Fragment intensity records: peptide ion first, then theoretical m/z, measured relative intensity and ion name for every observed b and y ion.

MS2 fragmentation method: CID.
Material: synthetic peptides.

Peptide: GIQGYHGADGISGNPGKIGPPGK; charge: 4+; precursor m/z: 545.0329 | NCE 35
> 669.673;1000 [y(21)+++]
> 664.305;313 [b(14)++]
> 554.809;251 [y(12)++]
> 535.257;110 [b(11)++]
> 511.293;68 [y(11)++]
> 488.932;49 [y(16)+++]
> 697.375;45 [y(15)++]
> 607.980;43 [y(19)+++]
> 299.171;35 [b(3)+]
> 639.862;30 [y(14)++]
> 171.113;29 [b(2)+]
> 578.773;27 [b(12)++]
> 611.351;23 [y(13)++]
> 450.204;21 [b(9)++]
> 407.903;16 [y(13)+++]
> 553.625;16 [y(18)+++]
> 593.964;16 [b(19)+++]
> 398.240;15 [y(4)+]
> 507.939;15 [y(17)+++]
> 425.761;15 [y(9)++]
> 392.690;14 [b(8)++]
> 370.208;14 [y(12)+++]
> 478.715;12 [b(10)++]
> 956.422;12 [b(10)+]
> 519.256;11 [b(5)+]
> 465.253;11 [y(15)+++]
> 658.666;11 [b(21)+++]
> 455.261;10 [y(5)+]
> 784.374;10 [b(8)+]
> 356.193;10 [b(4)+]
> 482.782;10 [y(10)++]
> 707.368;9 [y(22)+++]
> 850.515;8 [y(9)+]
> 732.894;8 [y(16)++]
> 761.405;8 [y(17)++]
> 568.345;8 [y(6)+]
> 696.440;6 [y(7)+]
> 357.172;6 [b(7)++]
> 899.401;6 [b(9)+]
> 656.315;5 [b(6)+]
> 713.337;4 [b(7)+]
> 301.187;4 [y(3)+]
> 284.176;4 [y(9)+++]
> 284.676;4 [y(6)++]
> 753.462;4 [y(8)+]
> 805.390;3 [b(17)++]
> 348.724;3 [y(7)++]
> 677.673;3 [b(22)+++]
> 741.342;3 [b(16)++]
> 341.198;3 [y(11)+++]
> 939.977;2 [y(20)++]
> 228.134;2 [y(5)++]
> 607.283;2 [b(13)++]
> 911.466;1 [y(19)++]
> 890.442;1 [b(19)++]
> 377.235;1 [y(8)++]
> 204.134;1 [y(2)+]
> 322.191;1 [y(10)+++]
> 1069.506;1 [b(11)+]
> 232.818;1 [y(7)+++]
> 251.825;1 [y(8)+++]
> 1021.579;1 [y(11)+]
> 964.557;1 [y(10)+]
> 987.495;1 [b(21)++]

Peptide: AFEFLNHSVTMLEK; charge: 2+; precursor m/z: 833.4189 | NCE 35
> 1058.530;1000 [y(9)+]
> 659.845;879 [y(11)++]
> 944.487;661 [y(8)+]
> 807.428;653 [y(7)+]
> 724.366;599 [y(12)++]
> 1171.614;428 [y(10)+]
> 1519.725;419 [b(13)+]
> 621.328;402 [y(5)+]
> 1390.682;366 [b(12)+]
> 797.900;354 [y(13)++]
> 720.396;302 [y(6)+]
> 1045.510;276 [b(9)+]
> 859.410;276 [b(7)+]
> 1277.598;242 [b(11)+]
> 520.280;222 [y(4)+]
> 1146.558;218 [b(10)+]
> 946.442;201 [b(8)+]
> 1318.682;177 [y(11)+]
> 389.239;174 [y(3)+]
> 608.308;142 [b(5)+]
> 722.351;117 [b(6)+]
> 495.224;98 [b(4)+]
> 348.155;95 [b(3)+]
> 573.783;95 [b(10)++]
> 586.311;88 [y(10)++]
> 695.845;76 [b(12)++]
> 276.155;73 [y(2)+]
> 760.366;71 [b(13)++]
> 639.303;62 [b(11)++]
> 1447.725;57 [y(12)+]
> 472.747;41 [y(8)++]
> 523.259;40 [b(9)++]
> 430.208;19 [b(7)++]
> 404.218;15 [y(7)++]

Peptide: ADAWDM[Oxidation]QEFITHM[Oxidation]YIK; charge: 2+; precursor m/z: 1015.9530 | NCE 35
> 922.921;1000 [y(14)++]
> 808.402;488 [y(6)+]
> 1068.555;258 [y(8)+]
> 736.849;248 [y(11)++]
> 921.486;214 [y(7)+]
> 887.402;180 [y(13)++]
> 707.354;152 [y(5)+]
> 942.900;151 [b(15)++]
> 1223.504;141 [b(10)+]
> 1197.597;136 [y(9)+]
> 570.296;122 [y(4)+]
> 1472.691;104 [y(11)+]
> 1110.420;103 [b(9)+]
> 963.351;99 [b(8)+]
> 1325.656;92 [y(10)+]
> 886.358;91 [b(14)++]
> 1587.718;86 [y(12)+]
> 794.363;85 [y(12)++]
> 1461.610;74 [b(12)+]
> 423.260;69 [y(3)+]
> 980.434;67 [y(15)++]
> 834.309;62 [b(7)+]
> 559.215;56 [b(5)+]
> 1324.551;55 [b(11)+]
> 1608.646;54 [b(13)+]
> 706.250;49 [b(6)+]
> 1884.793;42 [b(15)+]
> 1771.709;30 [b(14)+]
> 804.827;19 [b(13)++]
> 599.302;19 [y(9)++]
> 663.332;19 [y(10)++]
> 444.188;13 [b(4)+]
> 1773.797;8 [y(13)+]
> 731.309;4 [b(12)++]

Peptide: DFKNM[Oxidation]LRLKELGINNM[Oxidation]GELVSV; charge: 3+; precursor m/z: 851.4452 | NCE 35
> 1174.609;1000 [b(20)++]
> 1125.074;664 [b(19)++]
> 1068.532;328 [b(18)++]
> 787.940;138 [b(13)++]
> 702.887;136 [b(11)++]
> 975.500;68 [b(16)++]
> 731.398;63 [b(12)++]
> 1219.151;62 [y(21)++]
> 765.360;60 [b(6)+]
> 1081.569;53 [y(19)++]
> 1145.616;45 [y(20)++]
> 816.437;44 [y(15)++]
> 978.456;40 [y(9)+]
> 894.488;39 [y(16)++]
> 901.983;35 [b(15)++]
> 951.030;34 [y(17)++]
> 1218.125;34 [b(21)++]
> 581.824;32 [b(9)++]
> 921.461;29 [b(7)+]
> 1162.640;28 [b(9)+]
> 1148.562;27 [y(11)+]
> 646.345;24 [b(10)++]
> 1004.011;21 [b(17)++]
> 652.276;20 [b(5)+]
> 759.895;18 [y(14)++]
> 1024.548;15 [y(18)++]
> 1261.646;14 [y(12)+]
> 304.187;14 [y(3)+]
> 461.234;13 [b(7)++]
> 1034.545;11 [b(8)+]
> 546.313;10 [y(5)+]
> 517.776;10 [b(8)++]
> 417.271;10 [y(4)+]
> 864.413;10 [y(8)+]
> 603.335;9 [y(6)+]
> 1404.767;6 [b(11)+]
> 1091.540;6 [y(10)+]
> 505.241;6 [b(4)+]
> 1291.683;4 [b(10)+]
> 263.103;4 [b(2)+]
> 844.961;4 [b(14)++]
> 1574.872;4 [b(13)+]
> 391.198;3 [b(3)+]
> 1390.688;3 [y(13)+]
> 383.184;2 [b(6)++]
> 1461.788;2 [b(12)+]
> 253.124;1 [b(4)++]
> 1518.783;1 [y(14)+]
> 1631.867;1 [y(15)+]
> 1688.915;1 [b(14)+]

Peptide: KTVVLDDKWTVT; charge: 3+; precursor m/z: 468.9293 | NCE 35
> 643.361;1000 [b(11)++]
> 593.827;28 [b(10)++]
> 634.356;25 [y(5)+]
> 541.371;13 [b(5)+]
> 428.287;12 [b(4)+]
> 656.398;11 [b(6)+]
> 450.263;9 [b(8)++]
> 543.303;6 [b(9)++]
> 432.709;4 [y(7)++]
> 328.703;4 [b(6)++]
> 329.218;4 [b(3)+]
> 864.410;4 [y(7)+]
> 506.261;3 [y(4)+]
> 638.843;3 [y(11)++]
> 749.383;3 [y(6)+]
> 375.195;3 [y(6)++]
> 386.216;3 [b(7)++]
> 219.134;2 [y(2)+]
> 271.189;2 [b(5)++]
> 771.425;2 [b(7)+]
> 489.251;1 [y(8)++]
> 320.182;1 [y(3)+]
> 230.150;1 [b(2)+]
> 317.682;1 [y(5)++]
> 588.319;1 [y(10)++]
> 214.647;1 [b(4)++]
> 899.520;1 [b(8)+]
> 977.494;1 [y(8)+]
> 165.113;1 [b(3)++]
> 1085.599;1 [b(9)+]